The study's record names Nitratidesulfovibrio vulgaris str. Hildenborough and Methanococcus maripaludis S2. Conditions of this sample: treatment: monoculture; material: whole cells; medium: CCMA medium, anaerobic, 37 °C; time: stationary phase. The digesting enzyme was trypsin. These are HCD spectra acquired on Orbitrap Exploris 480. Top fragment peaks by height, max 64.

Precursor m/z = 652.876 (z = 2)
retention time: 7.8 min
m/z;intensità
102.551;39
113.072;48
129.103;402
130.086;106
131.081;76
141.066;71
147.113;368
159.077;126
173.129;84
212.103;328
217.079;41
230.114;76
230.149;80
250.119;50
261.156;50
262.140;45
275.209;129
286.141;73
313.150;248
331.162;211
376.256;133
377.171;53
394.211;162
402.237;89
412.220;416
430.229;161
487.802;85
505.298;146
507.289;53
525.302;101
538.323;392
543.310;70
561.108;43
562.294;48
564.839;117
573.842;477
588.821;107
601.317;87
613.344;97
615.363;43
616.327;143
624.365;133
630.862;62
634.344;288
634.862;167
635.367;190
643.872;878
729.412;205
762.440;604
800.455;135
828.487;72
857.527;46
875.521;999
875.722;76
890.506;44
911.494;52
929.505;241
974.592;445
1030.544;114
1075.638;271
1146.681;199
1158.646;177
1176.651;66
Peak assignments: 129.10 -> y1-H2O, 130.09 -> y1-NH3, 131.08 -> a2, 141.07 -> b2-H2O, 147.11 -> y1, 159.08 -> b2, 212.10 -> b3-H2O, 230.11 -> b3, 230.15 -> TK internal, 275.21 -> y2, 313.15 -> b4-H2O, 331.16 -> b4, 376.26 -> y3, 402.24 -> a5, 412.22 -> b5-H2O, 430.23 -> b5, 487.80 -> y8^2+, 505.30 -> y4, 525.30 -> b6-H2O, 538.32 -> y9^2+, 543.31 -> b6, 564.84 -> y10-H2O^2+, 573.84 -> y10^2+, 615.36 -> y11-H2O^2+, 616.33 -> y5-H2O, 624.37 -> y11^2+, 634.34 -> y5, 643.87 -> precursor-H2O^2+, 762.44 -> y6, 800.46 -> b8, 875.52 -> y7, 911.49 -> b9-H2O, 929.51 -> b9, 974.59 -> y8, 1030.54 -> b10, 1075.64 -> y9, 1146.68 -> y10, 1158.65 -> b11
Best hit: GTATVIKEETKK (99%)
Explained intensity: 82%
Backbone bonds with an ion: 11 of 11
Protein match: UPF0288 protein MMP0154 (MMP0154, Q6M0W4)
Measured neutral mass: 1303.737 Da